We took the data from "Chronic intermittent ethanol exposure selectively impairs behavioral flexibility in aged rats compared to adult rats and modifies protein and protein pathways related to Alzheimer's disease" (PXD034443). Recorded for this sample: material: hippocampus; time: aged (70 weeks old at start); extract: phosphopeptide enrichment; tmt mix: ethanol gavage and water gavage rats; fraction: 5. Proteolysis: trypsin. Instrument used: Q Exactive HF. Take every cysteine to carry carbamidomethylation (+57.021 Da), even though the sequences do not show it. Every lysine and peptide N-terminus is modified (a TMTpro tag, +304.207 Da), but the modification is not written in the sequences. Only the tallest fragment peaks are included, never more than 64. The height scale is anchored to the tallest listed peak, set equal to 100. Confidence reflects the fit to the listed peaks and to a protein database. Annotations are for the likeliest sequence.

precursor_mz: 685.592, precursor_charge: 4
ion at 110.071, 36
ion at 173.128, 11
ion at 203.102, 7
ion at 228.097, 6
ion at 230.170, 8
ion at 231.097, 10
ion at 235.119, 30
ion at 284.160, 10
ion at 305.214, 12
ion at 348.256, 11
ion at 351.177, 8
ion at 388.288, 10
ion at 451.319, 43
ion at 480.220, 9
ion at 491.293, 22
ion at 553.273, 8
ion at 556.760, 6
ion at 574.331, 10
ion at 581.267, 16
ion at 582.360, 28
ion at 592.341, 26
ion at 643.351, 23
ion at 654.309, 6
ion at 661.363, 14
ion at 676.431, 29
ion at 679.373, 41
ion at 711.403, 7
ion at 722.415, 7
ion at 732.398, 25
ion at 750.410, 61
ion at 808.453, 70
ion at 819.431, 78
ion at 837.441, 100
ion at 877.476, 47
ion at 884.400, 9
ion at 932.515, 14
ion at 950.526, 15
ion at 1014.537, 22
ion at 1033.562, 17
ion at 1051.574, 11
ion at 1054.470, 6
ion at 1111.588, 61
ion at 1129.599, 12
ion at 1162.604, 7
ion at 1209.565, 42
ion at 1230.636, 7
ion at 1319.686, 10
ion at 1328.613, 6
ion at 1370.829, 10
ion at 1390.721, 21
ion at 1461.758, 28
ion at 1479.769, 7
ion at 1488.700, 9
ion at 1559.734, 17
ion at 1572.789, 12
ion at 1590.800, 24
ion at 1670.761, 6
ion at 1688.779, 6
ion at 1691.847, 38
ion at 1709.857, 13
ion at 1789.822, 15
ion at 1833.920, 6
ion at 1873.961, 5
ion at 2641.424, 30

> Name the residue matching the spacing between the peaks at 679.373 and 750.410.
That is a gap of 71.037, so it matches alanine (A) (residue mass 71.037).

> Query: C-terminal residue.
It is lysine (K).

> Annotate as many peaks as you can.
451.319 -> y1 +K; 582.360 -> y2 +M; 711.403 -> y3 +E; 808.453 -> y4 +P; 556.760 -> y6(2+) +HS[Phospho]; 1209.565 -> y7 +P; 1488.700 -> y10 +AAH; 1559.734 -> y11 +A; 1688.779 -> y12 +E; 1789.822 -> y13 +T; 491.293 -> b1 +W; 592.341 -> b2 +T; 679.373 -> b3 +S; 750.410 -> b4 +A; 837.441 -> b5 +S; 950.526 -> b6 +L; 1051.574 -> b7 +T; 877.476 -> y5-98; 1014.537 -> y6-98; 1111.588 -> y7-98; 1328.613 -> y8-18; 1319.686 -> y9-98; 1390.721 -> y10-98; 1461.758 -> y11-98; 1590.800 -> y12-98; 1670.761 -> y12-18; 1691.847 -> y13-98; 574.331 -> b2-18; 661.363 -> b3-18; 732.398 -> b4-18; 819.431 -> b5-18; 932.515 -> b6-18; 1033.562 -> b7-18; 1162.604 -> b8-18; 1833.920 -> b15-98; 722.415 -> a4; 203.102 -> internal-TE-28; 231.097 -> internal-TE; 235.119 -> internal-HP; 351.177 -> internal-AAAH; 110.071 -> imm. H; 305.214 -> whole tag

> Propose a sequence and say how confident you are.
WTSASLTEAAAHPHS[Phospho]PEMK
Match confidence: confident
Lower-ranked matches: none found

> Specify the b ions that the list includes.
b1, b2, b3, b4, b5, b6 and b7.

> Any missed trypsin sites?
Count: 0.

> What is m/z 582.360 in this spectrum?
Peak m/z 582.360 -> y2: the last 2 residues (MK), charge 1+.

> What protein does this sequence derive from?
Microtubule-associated protein 2 (Map2, P15146), residues 14 to 32.